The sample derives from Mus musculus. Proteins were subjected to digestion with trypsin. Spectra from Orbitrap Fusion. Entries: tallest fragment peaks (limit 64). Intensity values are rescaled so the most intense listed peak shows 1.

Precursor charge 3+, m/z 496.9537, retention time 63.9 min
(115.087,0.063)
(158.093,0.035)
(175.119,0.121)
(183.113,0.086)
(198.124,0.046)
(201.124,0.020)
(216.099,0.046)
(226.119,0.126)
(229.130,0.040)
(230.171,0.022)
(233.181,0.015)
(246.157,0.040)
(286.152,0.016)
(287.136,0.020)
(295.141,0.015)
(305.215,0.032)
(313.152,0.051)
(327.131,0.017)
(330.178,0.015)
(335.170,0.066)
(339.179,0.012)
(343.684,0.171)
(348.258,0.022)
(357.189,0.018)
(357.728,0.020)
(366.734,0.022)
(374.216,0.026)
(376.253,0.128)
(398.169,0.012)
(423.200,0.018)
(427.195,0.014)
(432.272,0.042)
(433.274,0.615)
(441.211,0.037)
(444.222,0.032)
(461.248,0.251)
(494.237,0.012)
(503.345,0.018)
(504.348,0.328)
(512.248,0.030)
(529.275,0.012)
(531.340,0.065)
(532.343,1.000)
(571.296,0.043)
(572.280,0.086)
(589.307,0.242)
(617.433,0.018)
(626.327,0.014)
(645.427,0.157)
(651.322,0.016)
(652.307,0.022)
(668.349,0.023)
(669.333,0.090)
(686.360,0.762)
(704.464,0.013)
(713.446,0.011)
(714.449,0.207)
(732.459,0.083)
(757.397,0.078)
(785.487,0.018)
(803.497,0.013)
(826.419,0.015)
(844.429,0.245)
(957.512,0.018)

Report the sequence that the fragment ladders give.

With a charge of 3+, the precursor at m/z 496.9537 amounts to 1487.839 Da as a neutral molecule.

y-ion ladder, read starting at the C-terminus, from H2O plus a proton (19.018):
y1 175.119: +156.101 = R
y2 246.157: +71.038 = A
y3 374.216: +128.059 = Q
y4 461.248: +87.032 = S
y5 589.307: +128.059 = Q
y6 686.360: +97.053 = P
y7 757.397: +71.037 = A
y8 844.429: +87.032 = S
y9 957.512: +113.083 = L/I
Mass difference, last y ion to MH+: 531.33 = a gap that may be A + R, or L/I + N, or Q + V, after taking off the terminal +304.21 (this step gives no order)

b fragments, read from the N-terminus, starting with one proton (1.007):
b1 376.253: +375.246 = A with the terminal +304.21
b2 433.274: +57.021 = G
b3 532.343: +99.069 = V
b4 645.427: +113.084 = L/I
b5 732.459: +87.032 = S
b6 803.497: +71.038 = A

matched_peptide = [TMTpro]-AGVISAPQSQAR; calculated_mass = 1487.838 Da. Note that the steps do not separate L from I.

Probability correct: 99%
Peak assignments:
| m/z | ion |
|---|---|
| 175.119 | y1 |
| 246.157 | y2 |
| 374.216 | y3 |
| 461.248 | y4 |
| 589.307 | y5 |
| 686.360 | y6 |
| 343.684 | y6²⁺ |
| 757.397 | y7 |
| 844.429 | y8 |
| 957.512 | y9 |
| 376.253 | b1 |
| 433.274 | b2 |
| 532.343 | b3 |
| 645.427 | b4 |
| 732.459 | b5 |
| 803.497 | b6 |
| 158.093 | y1-NH3 |
| 229.130 | y2-NH3 |
| 357.189 | y3-NH3 |
| 444.222 | y4-NH3 |
| 571.296 | y5-H2O |
| 572.280 | y5-NH3 |
| 286.152 | y5-H2O²⁺ |
| 668.349 | y6-H2O |
| 669.333 | y6-NH3 |
| 335.170 | y6-NH3²⁺ |
| 826.419 | y8-H2O |
| 714.449 | b5-H2O |
| 785.487 | b6-H2O |
| 348.258 | a1 |
| 504.348 | a3 |
| 617.433 | a4 |
| 704.464 | a5 |
| 183.113 | internal IS-H2O |
| 198.124 | internal PQ-CO |
| 201.124 | internal IS |
| 216.099 | internal QS |
| 226.119 | internal PQ |
| 287.136 | internal SQA |
| 295.141 | internal PQS-H2O |
| 313.152 | internal PQS |
| 441.211 | internal PQSQ |
| 512.248 | internal PQSQA |
| 305.215 | intact tag |